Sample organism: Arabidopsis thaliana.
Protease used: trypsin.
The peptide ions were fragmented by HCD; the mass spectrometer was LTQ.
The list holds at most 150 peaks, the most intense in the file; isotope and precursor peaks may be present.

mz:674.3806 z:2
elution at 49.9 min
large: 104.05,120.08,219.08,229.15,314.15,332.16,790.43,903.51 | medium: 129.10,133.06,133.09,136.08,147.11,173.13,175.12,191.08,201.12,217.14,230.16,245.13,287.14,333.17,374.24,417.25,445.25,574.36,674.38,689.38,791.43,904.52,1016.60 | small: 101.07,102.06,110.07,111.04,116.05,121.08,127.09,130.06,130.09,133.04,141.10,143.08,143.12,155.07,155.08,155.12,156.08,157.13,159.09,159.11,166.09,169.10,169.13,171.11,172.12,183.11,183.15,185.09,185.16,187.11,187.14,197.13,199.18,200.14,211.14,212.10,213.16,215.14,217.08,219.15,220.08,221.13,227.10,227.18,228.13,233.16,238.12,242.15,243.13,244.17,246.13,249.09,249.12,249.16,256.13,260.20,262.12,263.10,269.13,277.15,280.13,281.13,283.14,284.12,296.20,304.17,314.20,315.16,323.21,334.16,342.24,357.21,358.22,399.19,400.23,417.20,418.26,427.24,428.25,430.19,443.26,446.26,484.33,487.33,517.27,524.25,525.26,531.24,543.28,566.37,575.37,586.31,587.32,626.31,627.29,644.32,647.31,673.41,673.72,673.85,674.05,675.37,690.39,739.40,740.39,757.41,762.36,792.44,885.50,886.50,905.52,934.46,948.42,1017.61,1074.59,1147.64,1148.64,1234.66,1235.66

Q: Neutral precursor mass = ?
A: With 1.00728 as the proton mass, (m/z − 1.00728) × 2 = 1346.747 Da.

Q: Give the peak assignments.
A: 332.16 is b3, 219.08 is internal-SM, 104.05 is imm M, 314.15 is b3-H2O, 790.43 is y7, 903.51 is y8, 333.17 is b3 M+1, 201.12 is b2, 217.14 is internal-ML-CO, 1016.60 is y9, 674.38 is precursor++, 904.52 is y8 M+1, 173.13 is a2, 445.25 is b4, 245.13 is internal-ML, 791.43 is y7 M+1, 574.36 is y5, 689.38 is y6, 147.11 is y1, 129.10 is y1-H2O, 374.24 is y3, 417.25 is a4, 191.08 is internal-SM-CO, 199.18 is internal-LL-CO, 215.14 is internal-LT, 227.18 is internal-LL, 315.16 is b3-H2O M+1, 220.08 is internal-SM M+1, 1017.61 is y9 M+1, 260.20 is y2, 228.13 is internal-LN, 130.09 is y1-NH3, 183.11 is b2-H2O, 1234.66 is y11, 1147.64 is y10, 357.21 is y3-NH3, 197.13 is internal-LT-H2O, 427.24 is b4-H2O, 358.22 is internal-MLL, 690.39 is y6 M+1, 200.14 is internal-LN-CO, 304.17 is a3, 487.33 is y4, 885.50 is y8-H2O, 1148.64 is y10 M+1, 1235.66 is y11 M+1, 187.14 is internal-LT-CO, 905.52 is y8 M+2, 428.25 is internal-SLNI, 430.19 is internal-DSLN, 886.50 is y8-H2O M+1, 418.26 is a4 M+1, 443.26 is y8-H2O++, 217.08 is internal-TD, 417.20 is internal-LTDS

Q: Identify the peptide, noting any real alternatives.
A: LSMLLTDSLNIK
ID confidence: very strong, 99%
Could also be: none

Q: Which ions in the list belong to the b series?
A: b2, b3 and b4.